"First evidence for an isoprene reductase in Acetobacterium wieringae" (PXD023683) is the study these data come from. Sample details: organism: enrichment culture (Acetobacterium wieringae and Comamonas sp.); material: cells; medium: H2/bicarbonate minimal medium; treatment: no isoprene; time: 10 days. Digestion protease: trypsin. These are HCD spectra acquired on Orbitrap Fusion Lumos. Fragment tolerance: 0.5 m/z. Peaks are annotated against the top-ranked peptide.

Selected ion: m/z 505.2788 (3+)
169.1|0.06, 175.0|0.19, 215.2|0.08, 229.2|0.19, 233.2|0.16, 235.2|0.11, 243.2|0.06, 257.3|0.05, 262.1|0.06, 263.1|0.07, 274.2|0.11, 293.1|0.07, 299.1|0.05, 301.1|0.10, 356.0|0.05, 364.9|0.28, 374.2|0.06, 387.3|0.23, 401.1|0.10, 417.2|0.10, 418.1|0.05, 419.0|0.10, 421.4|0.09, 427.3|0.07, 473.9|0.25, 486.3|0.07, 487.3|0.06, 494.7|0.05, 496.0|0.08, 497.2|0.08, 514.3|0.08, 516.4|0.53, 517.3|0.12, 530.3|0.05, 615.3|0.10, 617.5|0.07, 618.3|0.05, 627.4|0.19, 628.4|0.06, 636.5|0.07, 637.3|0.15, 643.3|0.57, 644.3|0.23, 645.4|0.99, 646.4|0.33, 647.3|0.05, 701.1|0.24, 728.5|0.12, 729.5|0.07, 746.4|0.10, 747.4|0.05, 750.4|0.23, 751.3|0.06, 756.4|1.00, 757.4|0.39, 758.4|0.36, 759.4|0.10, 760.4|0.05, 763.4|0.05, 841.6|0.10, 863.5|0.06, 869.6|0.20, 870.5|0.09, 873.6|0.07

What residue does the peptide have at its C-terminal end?
R, that is, arginine.

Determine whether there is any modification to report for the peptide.
Modifications to report: none.

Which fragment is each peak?
175.0 y(1) +R | 274.2 y(2) +V | 387.3 y(3) +L | 516.4 y(4) +E | 645.4 y(5) +E | 636.5 y(10)(2+) | 701.1 y(11)(2+) +E | 243.2 b(2) +IE | 514.3 b(4) +RD | 643.3 b(5) +E | 756.4 b(6) +L | 869.6 b(7) +L | 497.2 b(4)-NH3 | 215.2 a(2) | 486.3 a(4) | 615.3 a(5) | 627.4 y(5)-H2O or y(10)-H2O(2+) | 517.3 y(4) isotope | 644.3 b(5) isotope | 646.4 y(5) isotope | 757.4 b(6) isotope | 870.5 b(7) isotope

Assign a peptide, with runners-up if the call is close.
IERDELLEELVR, 0.99

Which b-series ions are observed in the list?
b2, b4, b5, b6 and b7.

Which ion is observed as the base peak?
The peak at m/z 756.4 is b(6): the first 6 residues (IERDEL), charge 1+.

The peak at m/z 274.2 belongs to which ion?
Ion y(2) is the peak at m/z 274.2: the last 2 residues (VR), charge 1+.